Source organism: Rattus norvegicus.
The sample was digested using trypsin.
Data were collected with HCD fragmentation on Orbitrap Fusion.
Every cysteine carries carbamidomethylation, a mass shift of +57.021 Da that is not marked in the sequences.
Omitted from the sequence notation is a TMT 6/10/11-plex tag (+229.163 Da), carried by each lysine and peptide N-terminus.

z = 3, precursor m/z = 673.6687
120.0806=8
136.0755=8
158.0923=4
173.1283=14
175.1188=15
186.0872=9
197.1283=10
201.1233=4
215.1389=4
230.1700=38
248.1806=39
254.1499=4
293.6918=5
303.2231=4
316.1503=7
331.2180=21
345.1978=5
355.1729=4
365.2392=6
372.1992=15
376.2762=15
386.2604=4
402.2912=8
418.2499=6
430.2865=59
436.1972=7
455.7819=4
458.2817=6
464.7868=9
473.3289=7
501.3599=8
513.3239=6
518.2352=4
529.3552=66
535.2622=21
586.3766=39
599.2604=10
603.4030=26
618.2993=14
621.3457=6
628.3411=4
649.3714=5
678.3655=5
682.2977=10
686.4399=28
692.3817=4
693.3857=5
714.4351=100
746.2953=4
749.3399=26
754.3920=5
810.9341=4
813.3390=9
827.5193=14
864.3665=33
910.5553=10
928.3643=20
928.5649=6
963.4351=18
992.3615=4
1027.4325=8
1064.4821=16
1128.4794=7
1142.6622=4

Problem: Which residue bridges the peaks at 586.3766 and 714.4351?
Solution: Between the peaks lies a gap of 128.0585, matching glutamine (Q), for which the residue mass is 128.0586.

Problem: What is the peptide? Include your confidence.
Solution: TVVGQITVDMM[Oxidation]YGGM[Oxidation]R
Reliability: 0.90
Runners-up: TVVGQITVDM[Oxidation]MYGGM[Oxidation]R, 0.05
Localization is not certain.

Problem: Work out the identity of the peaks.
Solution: y1 175.1188 | y4 436.1972 | y5 599.2604 | y6 746.2953 | y8 992.3615 | b1 331.2180 | b2 430.2865 | b3 529.3552 | b4 586.3766 | b5 714.4351 | b6 827.5193 | b7 928.5649 | b9 1142.6622 | y1-NH3 158.0923 | y4-CH4SO 372.1992 | y5-CH4SO 535.2622 | y6-CH4SO 682.2977 | y7-CH4SO 813.3390 | y8-CH4SO 928.3643 | y9-CH4SO 1027.4325 | y10-CH4SO 1128.4794 | b7-H2O 910.5553 | a1 303.2231 | a2 402.2912 | a3 501.3599 | a5 686.4399 | internal-TV-CO 173.1283 | internal-GQ 186.0872 | internal-IT-H2O 197.1283 | internal-TV 201.1233 | internal-IT 215.1389 | internal-TVD 316.1503 | immonium Y 136.0755 | intact tag 230.1700